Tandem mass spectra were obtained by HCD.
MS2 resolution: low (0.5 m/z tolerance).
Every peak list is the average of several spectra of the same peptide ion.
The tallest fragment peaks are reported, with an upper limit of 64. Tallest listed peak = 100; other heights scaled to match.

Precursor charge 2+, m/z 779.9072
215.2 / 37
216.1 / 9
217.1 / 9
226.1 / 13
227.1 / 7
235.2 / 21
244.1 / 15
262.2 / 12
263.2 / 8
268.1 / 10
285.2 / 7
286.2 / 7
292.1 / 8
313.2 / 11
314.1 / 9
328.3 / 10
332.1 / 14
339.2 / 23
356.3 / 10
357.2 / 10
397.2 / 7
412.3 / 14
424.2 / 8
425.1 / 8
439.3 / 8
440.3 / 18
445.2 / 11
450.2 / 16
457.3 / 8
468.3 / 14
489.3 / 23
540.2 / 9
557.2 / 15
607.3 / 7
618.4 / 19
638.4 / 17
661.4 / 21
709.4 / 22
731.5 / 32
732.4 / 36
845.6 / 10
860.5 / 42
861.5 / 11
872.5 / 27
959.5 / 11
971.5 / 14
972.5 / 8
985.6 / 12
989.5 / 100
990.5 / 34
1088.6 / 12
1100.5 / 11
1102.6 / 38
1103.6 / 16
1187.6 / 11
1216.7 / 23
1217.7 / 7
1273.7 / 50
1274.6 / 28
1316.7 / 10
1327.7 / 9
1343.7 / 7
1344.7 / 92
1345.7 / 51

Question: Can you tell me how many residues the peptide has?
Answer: 14 residues long.

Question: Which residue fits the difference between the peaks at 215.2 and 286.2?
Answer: A residue mass of 71.0, that of alanine (A), matches the observed gap of 71.0.

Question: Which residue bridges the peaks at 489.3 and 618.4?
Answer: Observed difference: 129.1. Matching residue: glutamate (E). Residue mass: 129.0.

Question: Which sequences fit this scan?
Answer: {"TIAGNIEELENISR": "firm, 99%"}

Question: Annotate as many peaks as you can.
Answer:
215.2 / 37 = b2
216.1 / 9 = ?
217.1 / 9 = ?
226.1 / 13 = ?
227.1 / 7 = ?
235.2 / 21 = ?
244.1 / 15 = y2-H2O
262.2 / 12 = y2
263.2 / 8 = ?
268.1 / 10 = b3-H2O
285.2 / 7 = ?
286.2 / 7 = b3
292.1 / 8 = ?
313.2 / 11 = ?
314.1 / 9 = ?
328.3 / 10 = ?
332.1 / 14 = ?
339.2 / 23 = ?
356.3 / 10 = ?
357.2 / 10 = ?
397.2 / 7 = ?
412.3 / 14 = ?
424.2 / 8 = ?
425.1 / 8 = ?
439.3 / 8 = b5-H2O
440.3 / 18 = b5-NH3
445.2 / 11 = ?
450.2 / 16 = ?
457.3 / 8 = b5
468.3 / 14 = ?
489.3 / 23 = y4
540.2 / 9 = ?
557.2 / 15 = ?
607.3 / 7 = ?
618.4 / 19 = y5
638.4 / 17 = ?
661.4 / 21 = ?
709.4 / 22 = ?
731.5 / 32 = y6
732.4 / 36 = ?
845.6 / 10 = ?
860.5 / 42 = y7
861.5 / 11 = y7+i
872.5 / 27 = ?
959.5 / 11 = ?
971.5 / 14 = y8-H2O
972.5 / 8 = ?
985.6 / 12 = ?
989.5 / 100 = y8
990.5 / 34 = y8+i
1088.6 / 12 = ?
1100.5 / 11 = ?
1102.6 / 38 = y9
1103.6 / 16 = y9+i
1187.6 / 11 = ?
1216.7 / 23 = y10
1217.7 / 7 = y10+i
1273.7 / 50 = y11
1274.6 / 28 = y11+i
1316.7 / 10 = ?
1327.7 / 9 = y12-NH3
1343.7 / 7 = ?
1344.7 / 92 = y12
1345.7 / 51 = y12+i